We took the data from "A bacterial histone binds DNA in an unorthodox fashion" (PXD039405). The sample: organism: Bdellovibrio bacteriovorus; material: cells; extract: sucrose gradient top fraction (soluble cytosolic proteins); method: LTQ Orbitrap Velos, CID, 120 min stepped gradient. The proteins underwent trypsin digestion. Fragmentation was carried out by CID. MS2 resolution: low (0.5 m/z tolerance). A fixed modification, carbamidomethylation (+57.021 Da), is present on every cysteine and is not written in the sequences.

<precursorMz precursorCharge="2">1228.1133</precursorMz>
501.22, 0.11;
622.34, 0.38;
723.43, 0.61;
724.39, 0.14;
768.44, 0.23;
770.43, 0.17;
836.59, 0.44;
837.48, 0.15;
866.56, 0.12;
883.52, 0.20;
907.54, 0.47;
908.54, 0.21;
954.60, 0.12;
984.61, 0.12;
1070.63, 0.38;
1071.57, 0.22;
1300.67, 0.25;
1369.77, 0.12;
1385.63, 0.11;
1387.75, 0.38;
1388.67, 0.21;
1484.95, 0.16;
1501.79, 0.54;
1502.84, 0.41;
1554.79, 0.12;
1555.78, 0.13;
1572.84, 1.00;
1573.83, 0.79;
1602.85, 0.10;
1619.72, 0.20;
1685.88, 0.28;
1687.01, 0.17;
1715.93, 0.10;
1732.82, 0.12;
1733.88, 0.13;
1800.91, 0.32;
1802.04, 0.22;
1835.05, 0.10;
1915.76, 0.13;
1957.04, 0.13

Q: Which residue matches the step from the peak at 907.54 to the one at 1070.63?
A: The observed gap, 163.09, agrees with the residue mass of tyrosine (Y), 163.06.

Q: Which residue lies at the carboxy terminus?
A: Arginine, written R.

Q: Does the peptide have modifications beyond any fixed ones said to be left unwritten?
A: No, none to report.

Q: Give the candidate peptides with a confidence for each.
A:
- NLDQALDIANSTEYALTGGVFSR | 0.99

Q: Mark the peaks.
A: 622.34 [y6] | 723.43 [y7] | 724.39 [y7 M+1] | 770.43 [b7] | 836.59 [y8] | 837.48 [y8 M+1] | 866.56 [b8-NH3] | 883.52 [b8] | 907.54 [y9] | 908.54 [y9 M+1] | 954.60 [b9] | 1070.63 [y10] | 1071.57 [y10 M+1] | 1300.67 [y12] | 1369.77 [y13-H2O] | 1385.63 [b13] | 1387.75 [y13] | 1388.67 [y13 M+1] | 1501.79 [y14] | 1502.84 [y14 M+1] | 1554.79 [y15-H2O] | 1555.78 [y15-NH3] | 1572.84 [y15] | 1573.83 [y15 M+1] | 1602.85 [b15-NH3] | 1619.72 [b15] | 1685.88 [y16] | 1687.01 [y16 M+1] | 1715.93 [b16-NH3] | 1732.82 [b16] | 1733.88 [b16 M+1] | 1800.91 [y17] | 1802.04 [y17 M+1]